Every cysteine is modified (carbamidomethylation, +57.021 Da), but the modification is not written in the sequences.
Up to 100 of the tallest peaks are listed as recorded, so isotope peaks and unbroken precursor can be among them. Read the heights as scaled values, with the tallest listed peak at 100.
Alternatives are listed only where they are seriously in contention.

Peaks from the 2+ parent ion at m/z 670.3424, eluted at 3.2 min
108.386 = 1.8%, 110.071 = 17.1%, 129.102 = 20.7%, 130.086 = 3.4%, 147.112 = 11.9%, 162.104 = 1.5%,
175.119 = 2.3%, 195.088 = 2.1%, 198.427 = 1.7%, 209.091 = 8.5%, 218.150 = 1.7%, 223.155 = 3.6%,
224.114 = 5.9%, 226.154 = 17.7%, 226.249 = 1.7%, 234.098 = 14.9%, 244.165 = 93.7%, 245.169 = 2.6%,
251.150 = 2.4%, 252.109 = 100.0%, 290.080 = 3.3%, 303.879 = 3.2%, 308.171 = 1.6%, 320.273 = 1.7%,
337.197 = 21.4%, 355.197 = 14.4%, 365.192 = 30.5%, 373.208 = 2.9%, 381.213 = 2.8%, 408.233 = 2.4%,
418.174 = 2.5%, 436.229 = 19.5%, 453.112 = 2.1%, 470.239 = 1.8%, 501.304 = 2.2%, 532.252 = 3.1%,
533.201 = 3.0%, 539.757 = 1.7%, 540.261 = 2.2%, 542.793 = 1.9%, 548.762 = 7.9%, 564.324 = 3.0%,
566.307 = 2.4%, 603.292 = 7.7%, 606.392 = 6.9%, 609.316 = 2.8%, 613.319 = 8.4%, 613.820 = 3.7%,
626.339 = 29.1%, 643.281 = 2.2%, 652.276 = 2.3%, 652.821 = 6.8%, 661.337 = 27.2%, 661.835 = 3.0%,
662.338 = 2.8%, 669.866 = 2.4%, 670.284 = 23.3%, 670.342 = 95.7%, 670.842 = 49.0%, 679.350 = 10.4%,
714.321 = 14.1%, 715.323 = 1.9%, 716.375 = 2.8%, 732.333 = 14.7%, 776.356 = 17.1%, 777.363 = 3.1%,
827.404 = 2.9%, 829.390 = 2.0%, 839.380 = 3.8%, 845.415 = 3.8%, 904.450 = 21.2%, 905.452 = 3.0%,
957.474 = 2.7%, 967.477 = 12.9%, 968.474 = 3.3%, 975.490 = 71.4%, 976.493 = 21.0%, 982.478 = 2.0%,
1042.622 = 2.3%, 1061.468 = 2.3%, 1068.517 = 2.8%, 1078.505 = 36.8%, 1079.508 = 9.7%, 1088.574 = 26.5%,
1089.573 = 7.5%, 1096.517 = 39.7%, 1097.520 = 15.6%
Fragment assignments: 110.071 = immonium H, 129.102 = y1-H2O, 130.086 = y1-NH3, 147.112 = y1, 195.088 = internal-GH, 223.155 = internal-HI-CO, 224.114 = a3, 226.154 = y2-H2O, 234.098 = b3-H2O, 244.165 = y2, 245.169 = y2 isotope, 251.150 = internal-HI, 252.109 = b3, 308.171 = internal-GHI, 337.197 = a4, 355.197 = y3-H2O, 365.192 = b4, 373.208 = y3, 408.233 = a5, 418.174 = internal-CKE, 436.229 = b5, 501.304 = y4, 532.252 = internal-KDCK, 533.201 = internal-DCKE, 539.757 = b10-H2O++, 540.261 = b10-H2O++ isotope, 548.762 = b10++, 564.324 = b6, 613.319 = y10++, 613.820 = y10++ isotope, 661.337 = y5, 662.338 = y5 isotope, 670.342 = precursor++, 670.842 = precursor++ isotope, 679.350 = b7, 776.356 = y6, 777.363 = y6 isotope, 839.380 = b8, 904.450 = y7, 905.452 = y7 isotope, 957.474 = y8-H2O, 967.477 = b9, 968.474 = b9 isotope, 975.490 = y8, 976.493 = y8 isotope, 1068.517 = a10, 1078.505 = b10-H2O, 1079.508 = b10-H2O isotope, 1088.574 = y9, 1089.573 = y9 isotope, 1096.517 = b10, 1097.520 = b10 isotope
Candidate sequences:
#1 GGHIAKDCKEPK (99%)
Modified residues: only the fixed ones
Elemental formula: C56H94N18O18S
Matched intensity: 84%
Cleavages seen: 10 of 11
Protein match: CCHC-type zinc finger nucleic acid binding protein (CNBP, P62633)
Species: Homo sapiens
Neutral mass: 1338.670 Da

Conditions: Organism of origin: Homo sapiens. Cleaved with trypsin. Data were collected with HCD fragmentation on Q Exactive.